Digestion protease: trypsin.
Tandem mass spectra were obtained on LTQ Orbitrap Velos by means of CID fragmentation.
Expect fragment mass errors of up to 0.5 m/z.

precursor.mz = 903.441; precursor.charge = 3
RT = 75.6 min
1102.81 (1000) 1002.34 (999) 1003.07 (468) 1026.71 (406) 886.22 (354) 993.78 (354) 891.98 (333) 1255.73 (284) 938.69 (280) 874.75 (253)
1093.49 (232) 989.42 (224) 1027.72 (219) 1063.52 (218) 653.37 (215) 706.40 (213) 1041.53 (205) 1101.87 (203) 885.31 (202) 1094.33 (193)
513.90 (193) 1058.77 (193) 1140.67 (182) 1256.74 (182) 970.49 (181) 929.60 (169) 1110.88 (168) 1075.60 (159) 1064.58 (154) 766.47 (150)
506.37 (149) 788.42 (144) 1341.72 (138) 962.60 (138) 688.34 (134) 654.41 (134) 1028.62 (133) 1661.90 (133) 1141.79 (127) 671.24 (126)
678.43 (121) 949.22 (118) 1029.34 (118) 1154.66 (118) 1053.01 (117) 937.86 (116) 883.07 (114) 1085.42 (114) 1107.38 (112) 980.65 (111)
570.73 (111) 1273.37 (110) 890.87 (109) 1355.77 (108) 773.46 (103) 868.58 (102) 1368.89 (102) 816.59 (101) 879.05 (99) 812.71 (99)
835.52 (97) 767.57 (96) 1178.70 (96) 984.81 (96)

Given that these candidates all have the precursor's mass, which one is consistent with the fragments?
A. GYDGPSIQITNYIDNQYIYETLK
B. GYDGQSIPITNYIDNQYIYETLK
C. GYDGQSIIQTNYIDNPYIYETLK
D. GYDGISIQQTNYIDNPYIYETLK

Answer: D (GYDGISIQQTNYIDNPYIYETLK).

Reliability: high, 99%
Ion assignments:
  506.37 b(5)
  513.90 y(8) 2+
  653.37 y(5)
  678.43 a(7)
  688.34 b(7)-H2O
  706.40 b(7)
  766.47 y(6)
  767.57 y(6) isotope
  929.60 y(7)
  962.60 b(9)
  1002.34 y(16) 2+
  1026.71 y(8)
  1027.72 y(8) isotope
  1058.77 y(17) 2+
  1063.52 b(10)
  1064.58 b(10) isotope
  1140.67 y(9)
  1141.79 y(9) isotope
  1255.73 y(10)
  1256.74 y(10) isotope
  1368.89 y(11)